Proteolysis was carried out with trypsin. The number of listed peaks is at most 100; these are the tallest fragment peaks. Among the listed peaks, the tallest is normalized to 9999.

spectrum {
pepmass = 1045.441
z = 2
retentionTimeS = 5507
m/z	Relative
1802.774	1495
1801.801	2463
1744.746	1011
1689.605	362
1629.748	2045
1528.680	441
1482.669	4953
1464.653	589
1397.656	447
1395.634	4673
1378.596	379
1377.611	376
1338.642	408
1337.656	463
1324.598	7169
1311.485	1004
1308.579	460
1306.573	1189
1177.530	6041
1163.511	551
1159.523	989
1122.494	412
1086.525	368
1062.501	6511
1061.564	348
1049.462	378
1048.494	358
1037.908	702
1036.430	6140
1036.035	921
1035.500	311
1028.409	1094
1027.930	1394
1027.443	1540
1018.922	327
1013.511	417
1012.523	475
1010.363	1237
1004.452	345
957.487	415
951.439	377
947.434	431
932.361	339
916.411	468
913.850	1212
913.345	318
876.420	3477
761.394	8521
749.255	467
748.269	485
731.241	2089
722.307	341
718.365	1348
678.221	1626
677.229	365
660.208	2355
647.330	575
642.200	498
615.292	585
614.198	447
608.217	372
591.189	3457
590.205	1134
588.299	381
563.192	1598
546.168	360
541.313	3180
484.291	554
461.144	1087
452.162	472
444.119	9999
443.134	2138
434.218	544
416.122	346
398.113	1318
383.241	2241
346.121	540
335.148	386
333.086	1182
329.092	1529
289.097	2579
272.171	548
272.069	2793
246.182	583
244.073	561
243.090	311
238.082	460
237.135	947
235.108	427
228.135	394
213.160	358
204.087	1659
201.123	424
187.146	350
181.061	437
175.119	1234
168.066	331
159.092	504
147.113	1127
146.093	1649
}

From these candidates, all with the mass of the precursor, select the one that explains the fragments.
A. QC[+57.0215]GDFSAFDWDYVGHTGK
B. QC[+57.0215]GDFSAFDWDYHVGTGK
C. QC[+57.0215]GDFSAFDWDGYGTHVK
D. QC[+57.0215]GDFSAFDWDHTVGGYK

Choice C, QC[+57.0215]GDFSAFDWDGYGTHVK.

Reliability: 99%
Assigned peaks: 444.119 b(4)-NH3+, 761.394 y(7)+, 1324.598 y(11)+, 1062.501 y(9)+, 1036.430 p-H2O++, 1177.530 y(10)+, 1482.669 y(13)+, 1395.634 y(12)+, 876.420 y(8)+, 591.189 b(5)-NH3+, 541.313 y(5)+, 272.069 b(2)-NH3+, 289.097 b(2)+, 1801.801 y(16)+, 383.241 y(3)+, 443.134 b(4)-H2O+, 1629.748 y(14)+, 678.221 b(6)-NH3+, 329.092 b(3)-NH3+, 1010.363 b(9)-H2O+, 913.850 b(16)-H2O++, 1306.573 y(11)-H2O+, 333.086 int C[+57.0215]GD, 590.205 b(5)-H2O+, 147.113 y(1)+, 461.144 b(4)+, 1744.746 y(15)+, 1311.485 b(11)-H2O+, 1159.523 y(10)-H2O+, 237.135 int HV, 1464.653 y(13)-H2O+, 246.182 y(2)+, 484.291 y(4)+, 346.121 b(3)+, 159.092 immonium W, 748.269 b(7)-H2O+, 749.255 b(7)-NH3+, 235.108 int FS, 1378.596 y(12)-NH3+, 1377.611 y(12)-H2O+, 608.217 b(5)+, 677.229 b(6)-H2O+, 1689.605 b(15)-H2O+, 913.345 b(8)+